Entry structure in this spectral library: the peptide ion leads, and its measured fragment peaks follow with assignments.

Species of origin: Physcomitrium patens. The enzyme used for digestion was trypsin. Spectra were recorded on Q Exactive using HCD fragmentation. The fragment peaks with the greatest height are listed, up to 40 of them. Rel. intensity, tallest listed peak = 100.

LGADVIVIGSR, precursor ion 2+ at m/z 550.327
217.118(100)
203.102(71)
712.342(19)
120.081(17)
175.086(16)
136.075(15)
644.409(13) [y6]
531.321(11) [y5]
306.159(10)
986.565(9) [y10]
825.423(9)
171.112(8) [b2]
334.153(8)
110.072(8)
528.218(7)
896.454(7)
641.305(6)
319.172(6) [y3]
432.256(6) [y4]
783.381(5)
235.144(5)
357.174(5) [b4]
217.097(5)
428.259(5)
621.819(5)
302.147(4) [y3-NH3]
187.086(4)
343.157(4)
929.549(4) [y9]
213.158(4)
157.134(4)
159.091(4)
613.317(4)
186.234(4)
175.119(4) [y1]
576.651(4)
858.496(4) [y8]
104.366(4)
169.097(4)
777.530(4)
Match confidence: high, 99%

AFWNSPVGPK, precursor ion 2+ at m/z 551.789
120.081(100) [immonium F]
191.117(64) [a2]
159.092(59) [immonium W]
884.459(42) [y8]
698.377(41) [y7]
136.075(23)
497.309(21) [y5]
434.220(18) [y8-NH3++]
179.106(18)
121.078(17)
783.439(17)
161.085(16)
584.335(15) [y6]
219.130(15)
347.189(14)
247.128(14)
408.737(12)
215.154(12)
175.121(11)
244.166(11) [y2]
212.752(10)
101.072(10)
203.497(10)
387.710(10)
301.188(10) [y3]
545.504(10)
179.691(10)
333.246(10)
485.405(10)
308.689(9)
201.124(9)
245.926(9)
Match confidence: high, 99%

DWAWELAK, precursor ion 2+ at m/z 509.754
217.118(100)
274.119(54) [a2]
717.390(44) [y6]
478.275(19)
143.045(19)
218.149(17) [y2]
688.413(17)
674.347(16)
302.114(16) [b2]
132.081(15)
187.086(15)
284.102(13) [b2-H2O]
130.065(13)
159.091(12) [immonium W]
258.122(12)
646.354(12) [y5]
387.167(11) [int AWE]
365.191(10)
251.151(10)
331.235(10) [y3]
430.276(10)
129.102(10) [y1-H2O]
801.501(10)
147.113(9) [y1]
211.144(9)
316.125(8)
110.072(8)
1002.365(7)
332.746(7)
410.779(7)
460.270(7) [y4]
410.633(6)
199.680(6)
245.127(6)
256.224(6)
203.876(6)
214.692(6)
160.059(6)
231.117(5)
Match confidence: high, 99%